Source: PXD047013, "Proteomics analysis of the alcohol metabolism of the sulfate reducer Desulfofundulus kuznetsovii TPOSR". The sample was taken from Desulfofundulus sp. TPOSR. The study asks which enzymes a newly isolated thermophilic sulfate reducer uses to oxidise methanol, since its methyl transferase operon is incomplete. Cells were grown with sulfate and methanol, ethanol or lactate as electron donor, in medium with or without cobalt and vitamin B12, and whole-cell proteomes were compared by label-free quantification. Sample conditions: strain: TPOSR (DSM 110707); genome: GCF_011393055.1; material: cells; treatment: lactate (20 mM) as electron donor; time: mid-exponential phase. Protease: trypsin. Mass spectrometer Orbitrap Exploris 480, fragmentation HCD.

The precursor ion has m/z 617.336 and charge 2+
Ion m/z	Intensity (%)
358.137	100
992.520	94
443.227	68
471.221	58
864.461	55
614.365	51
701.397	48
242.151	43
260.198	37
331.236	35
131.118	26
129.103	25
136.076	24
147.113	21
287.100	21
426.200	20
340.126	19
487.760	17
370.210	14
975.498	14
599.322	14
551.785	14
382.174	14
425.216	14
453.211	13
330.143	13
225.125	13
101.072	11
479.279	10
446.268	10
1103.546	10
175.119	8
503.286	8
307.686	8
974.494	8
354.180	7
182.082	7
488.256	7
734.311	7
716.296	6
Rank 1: LQQYSPAGLTR 0.99
Monoisotopic mass: 1232.6513 Da
Matched intensity: 43%
Bond coverage: 5 of 10
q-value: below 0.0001
Protein: Putative protease (SAMN02745219_01370, A0A1M6F5E0)
Precursor neutral mass: 1232.657 Da
Stretches of unproven order: L1-Q2, P6-T10
Annotation:
m/z 101.072: imm. Q
m/z 136.076: imm. Y
m/z 175.119: y1
m/z 225.125: b2-NH3
m/z 242.151: b2
m/z 307.686: y6++
m/z 370.210: b3
m/z 487.760: y9-H2O++
m/z 488.256: y9-NH3++
m/z 551.785: y10-H2O++
m/z 614.365: y6
m/z 701.397: y7
m/z 864.461: y8
m/z 975.498: y9-NH3
m/z 992.520: y9
m/z 1103.546: y10-NH3